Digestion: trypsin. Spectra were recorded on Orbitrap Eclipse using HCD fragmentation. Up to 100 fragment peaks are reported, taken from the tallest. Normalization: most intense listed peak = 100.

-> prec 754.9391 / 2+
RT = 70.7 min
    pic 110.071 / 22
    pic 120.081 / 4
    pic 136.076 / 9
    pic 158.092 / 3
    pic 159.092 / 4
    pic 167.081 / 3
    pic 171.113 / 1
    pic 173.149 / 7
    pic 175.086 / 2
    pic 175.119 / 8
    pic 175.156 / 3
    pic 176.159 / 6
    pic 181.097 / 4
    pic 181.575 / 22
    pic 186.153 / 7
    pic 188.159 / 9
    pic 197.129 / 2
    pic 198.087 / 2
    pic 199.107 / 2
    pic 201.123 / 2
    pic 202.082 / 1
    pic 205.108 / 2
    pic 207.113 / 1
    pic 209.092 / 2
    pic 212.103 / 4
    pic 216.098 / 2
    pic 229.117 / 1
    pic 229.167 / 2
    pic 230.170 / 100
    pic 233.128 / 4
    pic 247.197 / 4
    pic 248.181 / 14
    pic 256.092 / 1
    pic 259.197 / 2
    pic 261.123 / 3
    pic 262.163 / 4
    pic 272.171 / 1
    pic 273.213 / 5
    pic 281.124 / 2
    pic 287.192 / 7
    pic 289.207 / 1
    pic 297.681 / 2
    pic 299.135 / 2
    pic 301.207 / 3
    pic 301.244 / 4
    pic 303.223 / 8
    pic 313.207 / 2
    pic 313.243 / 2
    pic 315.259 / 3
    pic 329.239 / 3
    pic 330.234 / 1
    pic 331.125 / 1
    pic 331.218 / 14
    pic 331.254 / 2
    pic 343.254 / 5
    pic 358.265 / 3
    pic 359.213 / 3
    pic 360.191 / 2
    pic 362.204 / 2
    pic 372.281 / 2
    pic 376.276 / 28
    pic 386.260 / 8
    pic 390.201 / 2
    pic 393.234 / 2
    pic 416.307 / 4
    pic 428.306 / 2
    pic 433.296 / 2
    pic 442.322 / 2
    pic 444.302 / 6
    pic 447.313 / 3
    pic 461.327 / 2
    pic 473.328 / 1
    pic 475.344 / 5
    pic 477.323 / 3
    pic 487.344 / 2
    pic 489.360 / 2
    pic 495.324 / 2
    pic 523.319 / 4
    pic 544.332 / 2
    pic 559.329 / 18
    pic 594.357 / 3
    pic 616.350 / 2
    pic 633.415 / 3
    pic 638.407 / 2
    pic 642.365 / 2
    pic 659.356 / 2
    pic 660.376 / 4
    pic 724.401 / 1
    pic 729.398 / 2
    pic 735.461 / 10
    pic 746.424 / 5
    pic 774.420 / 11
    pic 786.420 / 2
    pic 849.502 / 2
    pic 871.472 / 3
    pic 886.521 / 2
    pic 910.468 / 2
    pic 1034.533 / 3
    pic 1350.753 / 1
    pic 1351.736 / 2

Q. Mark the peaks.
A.
mz,ion
376.276,y1
475.344,y2
638.407,y3
735.461,y4
849.502,y5
331.218,b1
444.302,b2
559.329,b3
660.376,b4
774.420,b5
871.472,b6
1034.533,b7
358.265,y1-H2O
642.365,b4-H2O
303.223,a1
416.307,a2
746.424,prec-NH3++
331.125,int. DTN
360.191,int. PYV
136.076,immonium Y
230.170,intact tag

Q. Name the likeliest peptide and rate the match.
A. [TMT6plex]-TLDTNPYVK[TMT6plex]
Probability: 0.99
Alternative assignments: nothing close

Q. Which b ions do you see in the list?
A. b1, b2, b3, b4, b5, b6 and b7.